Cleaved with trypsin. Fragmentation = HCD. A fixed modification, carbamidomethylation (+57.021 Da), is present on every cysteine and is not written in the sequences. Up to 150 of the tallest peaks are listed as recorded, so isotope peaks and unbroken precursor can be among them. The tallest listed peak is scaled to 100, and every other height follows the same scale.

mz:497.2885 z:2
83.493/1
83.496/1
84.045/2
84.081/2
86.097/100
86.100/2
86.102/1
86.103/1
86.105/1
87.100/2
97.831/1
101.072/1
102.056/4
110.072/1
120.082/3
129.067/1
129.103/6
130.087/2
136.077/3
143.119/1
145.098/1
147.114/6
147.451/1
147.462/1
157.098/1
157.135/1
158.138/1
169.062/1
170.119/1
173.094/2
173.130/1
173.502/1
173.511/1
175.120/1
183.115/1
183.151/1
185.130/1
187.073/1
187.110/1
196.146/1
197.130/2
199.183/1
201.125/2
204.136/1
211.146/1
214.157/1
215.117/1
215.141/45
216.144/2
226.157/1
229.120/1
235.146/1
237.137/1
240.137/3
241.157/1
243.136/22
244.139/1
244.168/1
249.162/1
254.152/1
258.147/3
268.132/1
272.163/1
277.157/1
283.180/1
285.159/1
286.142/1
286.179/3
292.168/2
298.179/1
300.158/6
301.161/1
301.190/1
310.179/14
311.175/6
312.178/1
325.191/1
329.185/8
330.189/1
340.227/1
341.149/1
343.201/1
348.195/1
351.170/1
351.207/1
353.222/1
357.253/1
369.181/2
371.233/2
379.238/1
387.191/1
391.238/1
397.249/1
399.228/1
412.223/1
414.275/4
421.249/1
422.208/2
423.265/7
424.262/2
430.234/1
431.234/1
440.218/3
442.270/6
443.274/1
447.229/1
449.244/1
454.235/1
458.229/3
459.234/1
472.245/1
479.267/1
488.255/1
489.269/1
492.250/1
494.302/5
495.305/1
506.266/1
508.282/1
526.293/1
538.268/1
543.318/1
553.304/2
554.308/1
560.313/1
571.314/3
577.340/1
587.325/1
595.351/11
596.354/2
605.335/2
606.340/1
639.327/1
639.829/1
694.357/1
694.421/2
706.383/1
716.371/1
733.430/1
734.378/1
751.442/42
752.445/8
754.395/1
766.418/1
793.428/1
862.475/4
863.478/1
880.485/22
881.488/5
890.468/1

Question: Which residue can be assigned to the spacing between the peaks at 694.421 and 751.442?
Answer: A difference of 57.021 is observed; it matches glycine (G), residue mass 57.021.

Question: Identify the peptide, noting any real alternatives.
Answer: {"IEGVTALYK": "99%"}

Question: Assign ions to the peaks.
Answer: 147.114 = y1, 310.179 = y2, 423.265 = y3, 494.302 = y4, 595.351 = y5, 298.179 = y5 2+, 694.421 = y6, 751.442 = y7, 880.485 = y8, 243.136 = b2, 300.158 = b3, 399.228 = b4, 571.314 = b6, 129.103 = y1-H2O, 130.087 = y1-NH3, 292.168 = y2-H2O, 577.340 = y5-H2O, 733.430 = y7-H2O, 862.475 = y8-H2O, 553.304 = b6-H2O, 215.141 = a2, 272.163 = a3, 371.233 = a4, 543.318 = a6, 145.098 = internal TA-CO, 157.098 = internal GV, 157.135 = internal AL-CO, 169.062 = internal EG-H2O, 173.094 = internal TA, 173.130 = internal VT-CO, 183.115 = internal VT-H2O, 185.130 = internal AL, 187.073 = internal EG, 201.125 = internal VT, 240.137 = internal GVT-H2O, 249.162 = internal LY-CO, 258.147 = internal GVT, 268.132 = internal EGV-H2O, 277.157 = internal LY, 286.142 = internal EGV, 286.179 = internal TAL, 329.185 = internal GVTA, 348.195 = internal ALY, 387.191 = internal EGVT, 449.244 = internal TALY, 84.045 = imm. E-H2O, 84.081 = imm. K-NH3, 86.097 = imm. L/I, 102.056 = imm. E, 136.077 = imm. Y, 216.144 = a2 isotope, 244.139 = b2 isotope, 301.161 = b3 isotope, 330.189 = internal GVTA isotope, 495.305 = y4 isotope, 554.308 = b6-H2O isotope, 596.354 = y5 isotope, 752.445 = y7 isotope, 863.478 = y8-H2O isotope, 881.488 = y8 isotope

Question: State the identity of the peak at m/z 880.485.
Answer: Peak m/z 880.485 -> y8: the last 8 residues (EGVTALYK), charge 1+.